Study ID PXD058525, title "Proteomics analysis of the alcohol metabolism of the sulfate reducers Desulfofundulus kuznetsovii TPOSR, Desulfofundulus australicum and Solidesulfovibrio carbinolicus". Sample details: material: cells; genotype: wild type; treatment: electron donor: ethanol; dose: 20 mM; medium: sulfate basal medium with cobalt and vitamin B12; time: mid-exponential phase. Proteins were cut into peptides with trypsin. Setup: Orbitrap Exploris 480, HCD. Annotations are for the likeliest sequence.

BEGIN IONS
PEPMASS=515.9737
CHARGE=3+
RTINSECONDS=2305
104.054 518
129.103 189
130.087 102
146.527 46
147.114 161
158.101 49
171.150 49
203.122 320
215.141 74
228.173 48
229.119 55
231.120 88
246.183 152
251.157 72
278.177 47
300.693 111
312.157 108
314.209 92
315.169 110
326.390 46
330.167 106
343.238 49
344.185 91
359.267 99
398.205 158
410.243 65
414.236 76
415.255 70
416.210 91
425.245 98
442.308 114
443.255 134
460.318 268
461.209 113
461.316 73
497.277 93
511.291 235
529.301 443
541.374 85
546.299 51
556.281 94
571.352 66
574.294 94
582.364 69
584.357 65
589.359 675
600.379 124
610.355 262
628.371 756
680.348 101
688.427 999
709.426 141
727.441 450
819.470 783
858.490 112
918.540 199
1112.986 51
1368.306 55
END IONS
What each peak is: 688.427 y6, 819.470 y7, 628.371 b6, 589.359 y5, 104.054 M immonium, 727.441 b7, 529.301 b5, 203.122 int VM-CO, 460.318 y4, 610.355 b6-H2O, 511.291 b5-H2O, 918.540 y8, 129.103 y1-H2O, 147.114 y1, 398.205 b4-H2O, 246.183 y2, 709.426 b7-H2O, 443.255 int VETL, 600.379 a6, 442.308 y4-H2O, 461.209 int MVET, 858.490 b8, 315.169 b3, 312.157 int VET-H2O, 330.167 int VET, 130.087 y1-NH3, 359.267 y3, 314.209 int TIV, 344.185 int ETL, 231.120 int VM, 215.141 int TI, 571.352 y5-H2O, 410.243 y7++, 229.119 int VE, 343.238 int KTI, 228.173 y2-H2O
Matches:
#1 ADKTIVVMVETLVK - almost certain
Modifications: none
Monoisotopic mass: 1544.8848 Da
Mass error: +9.4 ppm
Share of listed intensity explained: 84%
Bonds covered: 10 of 13
Protein: Small ribosomal subunit protein uS17 (rpsQ, A0A4P6HP26)
Stretches of unproven order: A1-K3, T4-I5